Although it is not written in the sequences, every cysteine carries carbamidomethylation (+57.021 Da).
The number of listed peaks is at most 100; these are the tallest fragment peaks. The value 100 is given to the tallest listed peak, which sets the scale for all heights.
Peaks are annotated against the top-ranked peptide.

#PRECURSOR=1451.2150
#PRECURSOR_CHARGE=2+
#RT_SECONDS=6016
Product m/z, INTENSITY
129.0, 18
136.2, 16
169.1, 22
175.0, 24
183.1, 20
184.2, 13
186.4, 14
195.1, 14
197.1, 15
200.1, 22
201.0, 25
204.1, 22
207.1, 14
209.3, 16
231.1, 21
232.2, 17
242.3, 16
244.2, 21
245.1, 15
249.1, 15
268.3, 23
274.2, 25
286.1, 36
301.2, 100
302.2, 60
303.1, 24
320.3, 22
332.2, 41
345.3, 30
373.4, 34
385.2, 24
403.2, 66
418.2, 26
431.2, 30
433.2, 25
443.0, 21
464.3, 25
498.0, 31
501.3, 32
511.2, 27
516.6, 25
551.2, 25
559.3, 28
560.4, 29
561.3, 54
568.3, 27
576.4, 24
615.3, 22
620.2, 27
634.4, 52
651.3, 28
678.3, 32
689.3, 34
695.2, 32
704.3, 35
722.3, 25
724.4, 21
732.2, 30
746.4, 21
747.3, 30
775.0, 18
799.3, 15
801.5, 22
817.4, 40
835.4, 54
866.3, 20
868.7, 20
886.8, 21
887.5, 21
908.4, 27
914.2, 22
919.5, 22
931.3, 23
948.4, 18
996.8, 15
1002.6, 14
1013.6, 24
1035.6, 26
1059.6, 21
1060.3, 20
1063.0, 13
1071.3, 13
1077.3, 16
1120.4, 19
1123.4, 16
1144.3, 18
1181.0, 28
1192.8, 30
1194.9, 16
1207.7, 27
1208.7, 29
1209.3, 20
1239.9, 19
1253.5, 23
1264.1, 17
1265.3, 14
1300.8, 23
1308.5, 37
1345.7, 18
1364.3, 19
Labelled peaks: 301.2 is y3, 403.2 is b4, 561.3 is y5, 835.4 is b8, 332.2 is b3, 817.4 is b8-H2O, 704.3 is b7-H2O, 689.3 is y6, 651.3 is b6, 464.3 is y4, 722.3 is b7, 385.2 is b4-H2O, 204.1 is y2, 948.4 is b9, 136.2 is Y immonium
Putative IDs:
- DTDAM[+15.9949]TALLADDVVFTSPVAYKPYPGK	strong
Modified residues: oxidation on M5
Formula: C131H201N29O43S
Calculated mass: 2900.4154 Da
Precursor error: +0.0 ppm
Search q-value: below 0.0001
From protein: NADH:flavin oxidoreductase/nadh oxidase (MSMEI_6426, I7GB82)
Residues: 12-38

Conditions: This sample is of Mycolicibacterium smegmatis origin. Recorded for this sample: material: whole cells; medium: Middlebrook 7H9; time: mid-exponential phase (OD600 0.8); genotype: wild type. Cleaved with trypsin. Recorded on Orbitrap Fusion. Fragment masses are of low resolution, good to about 0.5 m/z.